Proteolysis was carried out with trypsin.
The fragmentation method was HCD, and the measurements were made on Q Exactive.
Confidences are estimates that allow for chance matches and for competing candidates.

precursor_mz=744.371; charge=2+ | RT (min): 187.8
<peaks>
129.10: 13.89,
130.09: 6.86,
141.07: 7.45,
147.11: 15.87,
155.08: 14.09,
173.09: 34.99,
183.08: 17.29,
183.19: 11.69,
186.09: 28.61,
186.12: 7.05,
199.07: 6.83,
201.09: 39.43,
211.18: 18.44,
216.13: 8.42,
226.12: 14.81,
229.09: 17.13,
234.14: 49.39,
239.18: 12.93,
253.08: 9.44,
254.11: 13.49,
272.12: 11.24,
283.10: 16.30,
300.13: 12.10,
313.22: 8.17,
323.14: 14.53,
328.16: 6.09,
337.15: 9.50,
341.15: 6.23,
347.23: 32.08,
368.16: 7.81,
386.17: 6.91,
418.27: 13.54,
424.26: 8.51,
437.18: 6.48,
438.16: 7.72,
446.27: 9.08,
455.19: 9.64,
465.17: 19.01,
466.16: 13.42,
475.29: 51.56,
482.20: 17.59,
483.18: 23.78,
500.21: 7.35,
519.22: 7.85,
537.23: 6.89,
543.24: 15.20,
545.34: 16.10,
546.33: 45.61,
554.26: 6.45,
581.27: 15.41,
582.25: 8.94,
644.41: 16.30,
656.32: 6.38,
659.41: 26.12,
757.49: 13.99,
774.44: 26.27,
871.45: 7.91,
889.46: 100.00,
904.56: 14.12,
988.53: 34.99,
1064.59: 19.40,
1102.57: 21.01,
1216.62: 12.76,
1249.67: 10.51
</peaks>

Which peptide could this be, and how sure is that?
EAANNVDDLAGALSK, probability 99%

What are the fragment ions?
147.11 [y(1) +K]; 234.14 [y(2) +S]; 347.23 [y(3) +L]; 418.27 [y(4) +A]; 475.29 [y(5) +G]; 546.33 [y(6) +A]; 659.41 [y(7) +L]; 774.44 [y(8) +D]; 889.46 [y(9) +D]; 988.53 [y(10) +V]; 1102.57 [y(11) +N]; 1216.62 [y(12) +N]; 201.09 [b(2) +EA]; 272.12 [b(3) +A]; 386.17 [b(4) +N]; 500.21 [b(5) +N]; 129.10 [y(1)-H2O]; 130.09 [y(1)-NH3]; 216.13 [y(2)-H2O]; 871.45 [y(9)-H2O]; 183.08 [b(2)-H2O]; 254.11 [b(3)-H2O]; 368.16 [b(4)-H2O]; 482.20 [b(5)-H2O]; 483.18 [b(5)-NH3]; 581.27 [b(6)-H2O]; 582.25 [b(6)-NH3]; 173.09 [a(2)]; 186.09 [int AN]; 229.09 [int NN]; 300.13 [int ANN]; 328.16 [int NNV]

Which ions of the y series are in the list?
y1, y2, y3, y4, y5, y6, y7, y8, y9, y10, y11 and y12.